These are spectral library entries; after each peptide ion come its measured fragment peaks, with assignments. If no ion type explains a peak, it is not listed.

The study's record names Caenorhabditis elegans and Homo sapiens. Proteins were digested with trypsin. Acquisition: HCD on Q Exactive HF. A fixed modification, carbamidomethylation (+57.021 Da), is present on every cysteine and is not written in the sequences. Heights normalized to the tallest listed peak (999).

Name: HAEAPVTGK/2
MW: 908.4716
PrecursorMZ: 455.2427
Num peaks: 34
70.066 280 imm P
72.081 99 imm V
74.061 131 imm T
84.045 117 imm E-H2O
84.081 304 imm K-NH3
101.107 49 imm K
102.055 123 imm E
110.072 999 imm H
129.102 472 y1-H2O
130.086 232 y1-NH3
131.081 102 internal TG-CO
141.065 43 internal TG-H2O
147.113 417 y1
159.076 87 internal TG
169.096 42 internal AP
173.091 49 internal AE-CO
181.109 238 a2
186.124 99 y2-H2O
187.108 72 y2-NH3
197.128 53 internal PV
201.086 50 internal AE
204.135 319 y2
209.104 430 b2
253.621 97 b5²⁺
298.175 46 internal PVT
305.181 281 y3
320.135 100 b3-H2O
338.145 98 b3
409.182 296 b4
501.303 134 y5
572.341 67 y6
605.305 92 b6
701.383 61 y7
772.416 93 y8
Probability: 99%

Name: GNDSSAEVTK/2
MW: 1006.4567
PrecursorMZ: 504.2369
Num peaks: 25
72.081 202 imm V
74.061 145 imm T
84.045 162 imm E-H2O
84.081 404 imm K-NH3
88.040 121 imm D
102.055 258 imm E
129.102 845 y1-H2O
130.086 367 y1-NH3
144.077 114 a2
147.113 999 y1
155.045 521 b2-NH3
172.072 772 b2
230.151 134 y2-H2O
248.160 889 y2
270.072 257 b3-NH3
287.101 184 b3
288.119 218 internal SAE
347.229 347 y3
375.151 141 internal SSAE
387.187 123 internal SAEV
476.271 179 y4
547.311 308 y5
634.342 458 y6
721.374 251 y7
836.402 310 y8
Probability: 99%